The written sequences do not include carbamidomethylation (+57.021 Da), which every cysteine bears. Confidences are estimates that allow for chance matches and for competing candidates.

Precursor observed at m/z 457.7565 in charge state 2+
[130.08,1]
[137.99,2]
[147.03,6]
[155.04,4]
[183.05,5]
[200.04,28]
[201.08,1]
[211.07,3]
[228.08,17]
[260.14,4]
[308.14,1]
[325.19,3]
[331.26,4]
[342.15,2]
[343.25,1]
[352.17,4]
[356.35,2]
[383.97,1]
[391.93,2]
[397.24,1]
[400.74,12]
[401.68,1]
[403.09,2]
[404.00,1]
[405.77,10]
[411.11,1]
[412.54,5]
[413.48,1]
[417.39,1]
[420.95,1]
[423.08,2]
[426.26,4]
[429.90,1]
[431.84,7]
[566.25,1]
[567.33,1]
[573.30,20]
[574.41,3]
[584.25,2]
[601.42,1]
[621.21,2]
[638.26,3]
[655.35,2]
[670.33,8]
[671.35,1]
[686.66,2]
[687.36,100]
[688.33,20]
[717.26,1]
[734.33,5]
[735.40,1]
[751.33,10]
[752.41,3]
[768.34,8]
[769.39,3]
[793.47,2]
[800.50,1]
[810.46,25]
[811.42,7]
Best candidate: NLNNQAIK [0.99]
Modified residues: none
Elemental formula: C38H67N13O13
Calculated monoisotopic mass: 913.4981 Da
Precursor error: +0.3 ppm
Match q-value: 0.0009
Source protein: D-ribose-binding protein mutant (mhp145, Q601Q6)
Protein positions: 198-205
Protein's organism: Mesomycoplasma hyopneumoniae
Precursor neutral mass: 913.498 Da
Residues the ladder does not order: N4-Q5
Peak annotations: 147.03 is y1, 260.14 is y2, 331.26 is y3, 573.30 is y5, 687.36 is y6, 400.74 is y7²⁺, 228.08 is b2, 655.35 is b6, 768.34 is b7, 670.33 is y6-NH3, 211.07 is b2-NH3, 325.19 is b3-NH3, 638.26 is b6-NH3, 751.33 is b7-NH3, 200.04 is a2, 574.41 is y5 13C, 671.35 is y6-NH3 13C, 688.33 is y6 13C, 752.41 is b7-NH3 13C, 769.39 is b7 13C

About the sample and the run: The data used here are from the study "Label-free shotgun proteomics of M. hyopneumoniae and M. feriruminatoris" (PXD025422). The study covers Mesomycoplasma hyopneumoniae 232 and Mycoplasma feriruminatoris. Recorded for this sample: strain: 232; material: cells; medium: Hayflick medium without glucose with 0.5% sodium pyruvate; time: 48 h growth. Protein cleavage by trypsin. Which instrument and fragmentation? LTQ Orbitrap Velos and CID. Expect fragment mass errors of up to 0.5 m/z.